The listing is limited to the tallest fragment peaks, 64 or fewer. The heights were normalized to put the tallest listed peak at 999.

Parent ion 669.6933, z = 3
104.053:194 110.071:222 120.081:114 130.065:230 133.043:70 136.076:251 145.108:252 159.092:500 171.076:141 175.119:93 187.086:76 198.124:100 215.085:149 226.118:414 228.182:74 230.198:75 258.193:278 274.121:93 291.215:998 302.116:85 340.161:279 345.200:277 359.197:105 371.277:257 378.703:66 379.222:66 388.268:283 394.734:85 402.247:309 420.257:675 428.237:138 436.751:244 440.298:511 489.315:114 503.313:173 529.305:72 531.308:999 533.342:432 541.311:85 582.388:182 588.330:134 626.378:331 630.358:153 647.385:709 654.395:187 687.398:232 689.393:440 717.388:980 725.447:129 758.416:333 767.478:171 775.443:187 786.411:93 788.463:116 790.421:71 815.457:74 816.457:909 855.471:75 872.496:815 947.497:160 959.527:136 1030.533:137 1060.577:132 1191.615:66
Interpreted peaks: 291.22 y1; 420.26 y2; 533.34 y3; 647.39 y4; 775.44 y5; 872.50 y6; 436.75 y6++; 959.53 y7; 1060.58 y8; 1191.62 y9; 258.19 b1; 371.28 b2; 531.31 b3; 717.39 b4; 816.46 b5; 947.50 b6; 402.25 y2-H2O; 630.36 y4-NH3; 758.42 y5-NH3; 379.22 y5-H2O++; 855.47 y6-NH3; 428.24 y6-NH3++; 1030.53 b7-H2O; 230.20 a1; 503.31 a3; 689.39 a4; 788.46 a5; 198.12 int PQ-CO; 226.12 int PQ; 274.12 int LC[Carbamidomethyl]; 340.16 int PQN; 104.05 imm(M); 133.04 imm(C(cam)); 159.09 imm(W); 145.11 tag ion
Candidates, best first:
1. [iTRAQ4plex]-ILC[Carbamidomethyl]WVMTSPQNLEK[iTRAQ4plex] 99%
Modifications: an iTRAQ 4-plex tag on the N-terminus, carbamidomethylation on C3 and an iTRAQ 4-plex tag on K14
Formula: C84[13C]6H147N21[15N]2O24S2
Calculated mass: 2006.0573 Da
Precursor error: +0.4 ppm
Backbone bonds with an ion: 13 of 13
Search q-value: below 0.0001
Protein match: Glycoprotein-N-acetylgalactosamine 3-beta-galactosyltransferase 1 (C1galt1, Q9JJ06)
Location: 89-102
Observed mass: 2006.058 Da

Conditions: The sample was prepared from Mus musculus. Sample conditions: material: sperm; itraq mix: Cmtm4 knockout and wild type. Proteolysis: trypsin. Acquisition instrument: Q Exactive.